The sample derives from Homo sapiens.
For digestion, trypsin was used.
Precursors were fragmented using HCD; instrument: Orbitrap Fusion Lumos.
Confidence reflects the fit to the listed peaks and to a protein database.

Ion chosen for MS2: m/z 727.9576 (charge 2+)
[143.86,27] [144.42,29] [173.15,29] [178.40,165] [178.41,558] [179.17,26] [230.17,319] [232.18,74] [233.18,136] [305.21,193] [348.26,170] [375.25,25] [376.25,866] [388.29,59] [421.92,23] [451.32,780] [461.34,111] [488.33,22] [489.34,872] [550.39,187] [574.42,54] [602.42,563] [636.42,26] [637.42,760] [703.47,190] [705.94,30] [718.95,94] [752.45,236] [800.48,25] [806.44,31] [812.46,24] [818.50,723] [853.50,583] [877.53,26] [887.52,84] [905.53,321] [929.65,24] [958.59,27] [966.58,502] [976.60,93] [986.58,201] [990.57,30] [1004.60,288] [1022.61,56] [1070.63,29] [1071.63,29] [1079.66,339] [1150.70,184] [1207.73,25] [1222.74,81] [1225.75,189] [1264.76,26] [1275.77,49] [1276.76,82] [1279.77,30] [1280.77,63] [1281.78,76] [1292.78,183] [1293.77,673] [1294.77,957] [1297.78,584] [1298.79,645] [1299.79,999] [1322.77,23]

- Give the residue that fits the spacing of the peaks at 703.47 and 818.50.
  Here the gap is 115.03, a match for aspartate (D) with its residue mass of 115.03.

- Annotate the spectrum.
  y1	451.32
y2	550.39
y3	637.42
y4	752.45
y5	853.50
y6	966.58
y7	1079.66
b1	376.25
b2	489.34
b3	602.42
b4	703.47
b5	818.50
b6	905.53
b7	1004.60
b5-H2O	800.48
b6-H2O	887.52
b7-H2O	986.58
a1	348.26
a2	461.34
a3	574.42
a6	877.53
a7	976.60
precursor-H2O(2+)	718.95
cleaved tag	305.21

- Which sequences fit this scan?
  [+304.2071]-AIITDSVK[+304.2071] 99%

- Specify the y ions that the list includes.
  y1, y2, y3, y4, y5, y6 and y7.

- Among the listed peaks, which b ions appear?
  b1, b2, b3, b4, b5, b6 and b7.

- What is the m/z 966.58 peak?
  m/z 966.58 is identified as y6, representing the last 6 residues (ITDSVK), charge 1+.

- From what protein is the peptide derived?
  Importin-9 (IPO9, Q96P70), residues 459 to 466.